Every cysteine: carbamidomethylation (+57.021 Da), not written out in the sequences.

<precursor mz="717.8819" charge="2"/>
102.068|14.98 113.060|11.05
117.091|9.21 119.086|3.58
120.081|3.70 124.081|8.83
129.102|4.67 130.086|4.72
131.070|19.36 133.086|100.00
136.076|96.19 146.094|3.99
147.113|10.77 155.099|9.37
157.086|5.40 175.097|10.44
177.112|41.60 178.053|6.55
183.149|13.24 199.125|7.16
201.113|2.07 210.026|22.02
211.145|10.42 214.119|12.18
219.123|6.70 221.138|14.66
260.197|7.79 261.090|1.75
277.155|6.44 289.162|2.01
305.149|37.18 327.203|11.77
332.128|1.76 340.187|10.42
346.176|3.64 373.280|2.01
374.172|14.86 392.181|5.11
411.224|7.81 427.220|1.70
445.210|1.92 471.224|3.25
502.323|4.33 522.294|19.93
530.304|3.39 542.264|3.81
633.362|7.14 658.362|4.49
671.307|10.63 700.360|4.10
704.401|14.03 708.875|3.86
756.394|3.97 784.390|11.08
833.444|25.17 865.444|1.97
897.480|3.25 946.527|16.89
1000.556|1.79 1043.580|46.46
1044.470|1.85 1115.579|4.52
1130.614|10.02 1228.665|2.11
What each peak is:
mz,ion
147.11,y_1 +K
260.20,y_2 +L
373.28,y_3 +L
502.32,y_4 +E
633.36,y_5 +M
704.40,y_6 +A
833.44,y_7 +E
946.53,y_8 +L
1043.58,y_9 +P
522.29,y_9^2+
1130.61,y_10 +S
305.15,b_2 +(fo)-LY
392.18,b_3 +S
129.10,y_1-H2O
130.09,y_1-NH3
374.17,b_3-H2O
471.22,b_4-H2O
784.39,b_7-H2O
1044.47,b_9-H2O
277.16,a_2
708.88,precursor-H2O^2+
183.15,internal-PL-CO
211.15,internal-PL
261.09,internal-ME
332.13,internal-EAM
340.19,internal-PLE
411.22,internal-PLEA
427.22,internal-SPLE
445.21,internal-LEAM
542.26,internal-PLEAM
671.31,internal-PLEAME
136.08,Imm-Y
Plausible peptides: {"(fo)-LYSPLEAMELLK": "85%"}
Chemical formula: C66H107N13O20S | Mass error: +1.1 ppm | Bond coverage: 10 of 11 | Measured neutral mass: 1433.749 Da | Order not shown by the fragments: L1-Y2

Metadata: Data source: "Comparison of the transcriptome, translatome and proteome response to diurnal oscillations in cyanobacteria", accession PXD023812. The sample originates from Synechocystis sp. PCC 6803 substr. GT-I. Experimental condition: strain: PCC 6803 substrain GT-I; material: cells; medium: BG-11; setting: turbidostat photobioreactor, artificial day-night light regime, 7% CO2. Proteolytic enzyme: trypsin. Fragmentation: HCD; instrument: Q Exactive HF.